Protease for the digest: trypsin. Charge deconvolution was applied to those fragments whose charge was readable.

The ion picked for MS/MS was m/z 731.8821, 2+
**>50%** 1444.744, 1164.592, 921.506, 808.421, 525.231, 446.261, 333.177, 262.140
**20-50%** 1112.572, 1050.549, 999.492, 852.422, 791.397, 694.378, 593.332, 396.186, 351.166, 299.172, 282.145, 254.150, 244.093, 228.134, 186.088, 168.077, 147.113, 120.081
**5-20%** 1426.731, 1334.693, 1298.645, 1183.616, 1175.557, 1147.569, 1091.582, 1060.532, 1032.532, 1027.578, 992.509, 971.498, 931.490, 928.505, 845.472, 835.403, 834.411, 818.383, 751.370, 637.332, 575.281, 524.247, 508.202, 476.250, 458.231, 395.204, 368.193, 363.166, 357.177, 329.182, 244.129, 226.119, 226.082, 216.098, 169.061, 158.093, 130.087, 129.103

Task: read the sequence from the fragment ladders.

Taking the precursor at m/z 731.8821 with its charge of 2+, we get a neutral mass of 1461.750 Da.

We read the y series from the C-terminus, starting from water plus a proton (19.018):
y1 147.113: +128.095 = K
y2 262.140: +115.027 = D
y3 333.177: +71.037 = A
y4 446.261: +113.084 = L/I
y5 593.332: +147.071 = F
y6 694.378: +101.046 = T
y7 808.421: +114.043 = N
y8 921.506: +113.085 = L/I
y9 1050.549: +129.043 = E
y10 1164.592: +114.043 = N
y12 1334.693: +170.101 = possibly A + V, or G + L/I (order not shown)
From the last y ion to the whole peptide (MH+): 128.06 = Q

b series, N-terminal residue first, counted from a proton (1.007):
b2 186.088: +185.081 = possibly A + N, or G + Q (order not shown)
b3 299.172: +113.084 = L/I

Given the precursor mass, the b ion at 186.088 and the y ion at 1334.693 break bonds that are 57.02 apart: G

Sequence matched: QGLNELNTFLADK (theoretical mass 1461.746 Da). The masses do not tell L from I, so that choice is not read from the ladders.

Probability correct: 99%
Explained peaks: imm(F) at 120.08, y1-H2O at 129.10, y1-NH3 at 130.09, y1 at 147.11, a2 at 158.09, b2-H2O at 168.08, b2-NH3 at 169.06, b2 at 186.09, int. NT at 216.10, int. NE-H2O at 226.08, int. LN at 228.13, int. NE at 244.09, y2-H2O at 244.13, y2 at 262.14, b3-NH3 at 282.15, b3 at 299.17, int. LNT at 329.18, y3 at 333.18, int. LNE at 357.18, int. NTF at 363.17, b4-H2O at 395.20, b4-NH3 at 396.19, y4 at 446.26, int. LNTF at 476.25, b5-H2O at 524.25, b5-NH3 at 525.23, y5 at 593.33, b6-H2O at 637.33, y6 at 694.38, b7-H2O at 751.37, y7-NH3 at 791.40, y7 at 808.42, b8-H2O at 852.42, y8 at 921.51, b9-H2O at 999.49, y9-H2O at 1032.53, y9 at 1050.55, b10-H2O at 1112.57, y10-NH3 at 1147.57, y10 at 1164.59, b11-H2O at 1183.62, b12-H2O at 1298.65, y12 at 1334.69